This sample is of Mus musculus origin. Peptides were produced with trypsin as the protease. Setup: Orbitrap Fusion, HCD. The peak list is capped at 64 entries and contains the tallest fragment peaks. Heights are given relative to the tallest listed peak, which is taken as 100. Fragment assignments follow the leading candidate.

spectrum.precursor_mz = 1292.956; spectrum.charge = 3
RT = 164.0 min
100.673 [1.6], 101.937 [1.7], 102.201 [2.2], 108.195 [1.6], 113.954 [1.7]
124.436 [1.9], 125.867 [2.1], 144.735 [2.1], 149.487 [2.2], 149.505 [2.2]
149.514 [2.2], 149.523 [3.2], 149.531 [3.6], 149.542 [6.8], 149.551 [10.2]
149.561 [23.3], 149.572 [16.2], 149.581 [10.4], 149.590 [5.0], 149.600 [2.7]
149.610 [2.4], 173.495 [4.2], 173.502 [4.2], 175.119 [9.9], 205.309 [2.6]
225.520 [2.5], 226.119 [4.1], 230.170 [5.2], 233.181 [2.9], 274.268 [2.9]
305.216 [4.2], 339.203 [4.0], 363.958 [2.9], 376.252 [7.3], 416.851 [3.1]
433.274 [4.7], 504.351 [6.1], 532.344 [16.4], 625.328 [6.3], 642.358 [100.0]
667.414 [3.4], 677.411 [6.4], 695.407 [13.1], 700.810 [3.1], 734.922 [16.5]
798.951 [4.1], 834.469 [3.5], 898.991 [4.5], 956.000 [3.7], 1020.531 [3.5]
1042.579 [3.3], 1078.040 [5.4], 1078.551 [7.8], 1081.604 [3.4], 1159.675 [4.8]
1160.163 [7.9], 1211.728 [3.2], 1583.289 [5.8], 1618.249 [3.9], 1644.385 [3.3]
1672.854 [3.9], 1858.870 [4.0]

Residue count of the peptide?
A total of 29 residues.

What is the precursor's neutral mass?
The value is 3875.846 Da, the product of (m/z − 1.00728) and 3.

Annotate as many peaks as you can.
175.12 -> y1 +R, 642.36 -> y5, 376.25 -> b1 +[TMTpro]-A, 433.27 -> b2 +G, 532.34 -> b3 +V, 695.41 -> b4 +Y, 677.41 -> b7(2+) +PEK[TMTpro], 734.92 -> b8(2+) +D, 798.95 -> b9(2+) +Q, 834.47 -> b10(2+) +A, 898.99 -> b11(2+) +E, 1020.53 -> b13(2+) +NE, 1078.04 -> b14(2+) +D, 1618.25 -> b24(2+), 625.33 -> y5-NH3, 504.35 -> a3, 667.41 -> a4, 226.12 -> internal-PQ, 339.20 -> internal-PQL, 305.22 -> whole tag

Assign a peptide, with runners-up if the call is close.
#1 [TMTpro]-AGVYPEK[TMTpro]DQAENEDGAQENTFSMDPQLER [almost certain]

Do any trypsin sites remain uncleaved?
The chain stayed uncut after K7, which makes 1.

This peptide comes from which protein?
Dynamin-2 (Dnm2, P39054), residues 623 to 651.